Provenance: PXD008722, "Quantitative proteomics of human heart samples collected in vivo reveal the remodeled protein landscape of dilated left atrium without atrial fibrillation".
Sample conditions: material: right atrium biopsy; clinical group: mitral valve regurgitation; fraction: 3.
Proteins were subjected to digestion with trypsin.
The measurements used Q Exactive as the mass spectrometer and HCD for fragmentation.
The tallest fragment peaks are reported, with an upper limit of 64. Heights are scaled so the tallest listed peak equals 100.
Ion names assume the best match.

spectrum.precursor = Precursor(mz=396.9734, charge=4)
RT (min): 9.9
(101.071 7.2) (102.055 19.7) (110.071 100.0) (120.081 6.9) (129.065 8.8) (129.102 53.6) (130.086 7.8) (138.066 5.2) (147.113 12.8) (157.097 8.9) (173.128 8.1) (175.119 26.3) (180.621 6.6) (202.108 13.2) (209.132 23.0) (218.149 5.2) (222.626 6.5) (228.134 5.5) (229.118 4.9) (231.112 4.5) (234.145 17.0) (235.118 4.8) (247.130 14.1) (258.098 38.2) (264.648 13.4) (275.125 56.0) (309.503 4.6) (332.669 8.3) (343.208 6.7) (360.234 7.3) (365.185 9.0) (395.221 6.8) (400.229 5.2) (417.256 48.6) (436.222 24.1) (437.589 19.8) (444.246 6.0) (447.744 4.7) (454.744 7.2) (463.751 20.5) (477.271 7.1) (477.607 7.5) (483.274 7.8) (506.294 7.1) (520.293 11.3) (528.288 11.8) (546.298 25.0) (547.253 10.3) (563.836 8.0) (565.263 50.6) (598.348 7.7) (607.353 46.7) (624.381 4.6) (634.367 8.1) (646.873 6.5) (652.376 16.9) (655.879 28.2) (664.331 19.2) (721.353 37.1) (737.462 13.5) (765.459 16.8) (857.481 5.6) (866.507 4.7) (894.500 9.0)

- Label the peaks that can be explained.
  - 175.119: y1
- 360.234: y3
- 180.621: y3(2+)
- 417.256: y4
- 209.132: y4(2+)
- 546.298: y5
- 857.481: y8
- 563.836: y10(2+)
- 607.353: y11(2+)
- 655.879: y12(2+)
- 437.589: y12(3+)
- 483.274: y13(3+)
- 275.125: b2
- 138.066: b2(2+)
- 463.751: b8(2+)
- 309.503: b8(3+)
- 520.293: b9(2+)
- 343.208: y3-NH3
- 400.229: y4-NH3
- 528.288: y5-H2O
- 264.648: y5-H2O(2+)
- 598.348: y11-H2O(2+)
- 646.873: y12-H2O(2+)
- 454.744: b8-H2O(2+)
- 247.130: a2
- 235.118: internal HP
- 652.376: internal PSIRPT
- 102.055: imm. E
- 110.071: imm. H

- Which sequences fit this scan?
  1. HHPSIRPTLEGGKR - 99%
Likely also present: AGVEAMSK (2+), giving b2 129.065, y1 147.113, b3 228.134, y2 234.145, y3 365.185, y4 436.222, y5 565.263, y6 664.331, y7 721.353